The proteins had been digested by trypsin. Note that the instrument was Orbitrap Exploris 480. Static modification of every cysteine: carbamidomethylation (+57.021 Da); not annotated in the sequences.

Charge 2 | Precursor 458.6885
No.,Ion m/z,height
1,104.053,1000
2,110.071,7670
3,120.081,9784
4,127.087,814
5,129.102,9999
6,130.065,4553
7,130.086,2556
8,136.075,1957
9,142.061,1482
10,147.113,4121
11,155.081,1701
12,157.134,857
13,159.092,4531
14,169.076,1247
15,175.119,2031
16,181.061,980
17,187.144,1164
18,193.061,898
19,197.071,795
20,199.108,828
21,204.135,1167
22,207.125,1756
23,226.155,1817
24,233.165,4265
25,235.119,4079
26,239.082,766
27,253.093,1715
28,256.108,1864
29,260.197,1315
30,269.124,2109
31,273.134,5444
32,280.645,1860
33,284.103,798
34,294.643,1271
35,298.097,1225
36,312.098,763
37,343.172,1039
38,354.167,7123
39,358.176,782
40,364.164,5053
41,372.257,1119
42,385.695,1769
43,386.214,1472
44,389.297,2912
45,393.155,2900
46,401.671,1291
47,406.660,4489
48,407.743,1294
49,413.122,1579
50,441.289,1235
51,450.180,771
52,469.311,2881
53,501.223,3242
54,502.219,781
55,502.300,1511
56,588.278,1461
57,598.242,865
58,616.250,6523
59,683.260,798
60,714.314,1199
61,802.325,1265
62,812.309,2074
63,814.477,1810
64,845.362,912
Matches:
* NWDHCGK 0.99
Formula: C38H53N13O12S | Bonds covered: 6 of 6 | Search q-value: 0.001 | Cleavage: one end was not made by the enzyme | Order not fixed by the main ion series: none
Marked peaks:
110.071  Imm-H
129.102  y_1-H2O
130.086  y_1-NH3
147.113  y_1
159.092  Imm-W
204.135  y_2
273.134  a_2
284.103  b_2-NH3
364.164  y_3
393.155  y_6-NH3^2
401.671  y_6^2
413.122  int DHC
450.180  p-NH3^2
501.223  y_4
598.242  y_5-H2O
616.250  y_5
802.325  y_6